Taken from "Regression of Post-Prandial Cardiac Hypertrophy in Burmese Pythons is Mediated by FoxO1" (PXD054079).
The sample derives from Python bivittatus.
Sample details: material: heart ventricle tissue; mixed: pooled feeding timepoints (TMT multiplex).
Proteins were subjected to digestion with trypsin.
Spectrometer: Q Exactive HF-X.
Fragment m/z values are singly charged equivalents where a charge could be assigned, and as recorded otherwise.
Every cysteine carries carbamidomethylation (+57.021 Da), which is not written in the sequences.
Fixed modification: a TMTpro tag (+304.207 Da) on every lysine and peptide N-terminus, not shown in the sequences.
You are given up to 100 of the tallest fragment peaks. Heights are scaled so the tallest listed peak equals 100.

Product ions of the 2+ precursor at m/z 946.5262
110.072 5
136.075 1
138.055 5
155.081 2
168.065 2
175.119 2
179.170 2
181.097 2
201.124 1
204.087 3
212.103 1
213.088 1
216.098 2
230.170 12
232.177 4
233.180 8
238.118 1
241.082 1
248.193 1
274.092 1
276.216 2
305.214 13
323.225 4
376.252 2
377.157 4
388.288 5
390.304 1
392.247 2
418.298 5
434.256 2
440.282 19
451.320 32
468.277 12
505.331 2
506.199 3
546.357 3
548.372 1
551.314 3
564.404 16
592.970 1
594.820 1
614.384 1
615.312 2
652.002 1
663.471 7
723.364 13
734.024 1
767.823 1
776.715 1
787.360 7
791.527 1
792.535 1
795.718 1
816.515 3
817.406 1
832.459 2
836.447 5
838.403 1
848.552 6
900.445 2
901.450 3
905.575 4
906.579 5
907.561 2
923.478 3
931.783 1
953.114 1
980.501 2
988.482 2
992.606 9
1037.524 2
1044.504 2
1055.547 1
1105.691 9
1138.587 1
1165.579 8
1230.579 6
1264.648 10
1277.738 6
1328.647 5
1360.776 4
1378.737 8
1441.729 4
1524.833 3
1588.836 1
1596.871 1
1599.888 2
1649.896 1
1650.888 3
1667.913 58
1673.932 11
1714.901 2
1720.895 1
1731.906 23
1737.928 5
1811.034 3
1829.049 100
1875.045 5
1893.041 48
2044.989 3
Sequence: YM[Oxidation]GDLSGGQVLK
Reliability: very strong
Alternative assignments: none in contention
PTMs: oxidation on M2 | Share of listed intensity explained: 33% | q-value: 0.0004 | Species: Python bivittatus | Precursor neutral mass: 1891.038 Da | Order not shown by the fragments: G3-D4
Peaks accounted for: y1+ = 451.320 | a1+ = 440.282 | y2+ = 564.404 | intact tag = 305.214 | b4-CH4SO+ = 723.364 | b1+ = 468.277 | b10-CH4SO+ = 1264.648 | y8+ = 1105.691 | y7+ = 992.606 | b9-CH4SO+ = 1165.579 | b4+ = 787.360 | y3+ = 663.471 | y10+ = 1277.738 | y5+ = 848.552 | b5-CH4SO+ = 836.447 | b10+ = 1328.647 | y11-CH4SO+ = 1360.776 | b11+ = 1441.729 | y6+ = 905.575 | b6-CH4SO+ = 923.478 | b2-CH4SO+ = 551.314 | b2+ = 615.312 | b8-CH4SO+ = 1037.524 | b7+ = 1044.504 | b7-CH4SO+ = 980.501 | b5+ = 900.445 | y4+ = 791.527 | Imm-Y = 136.075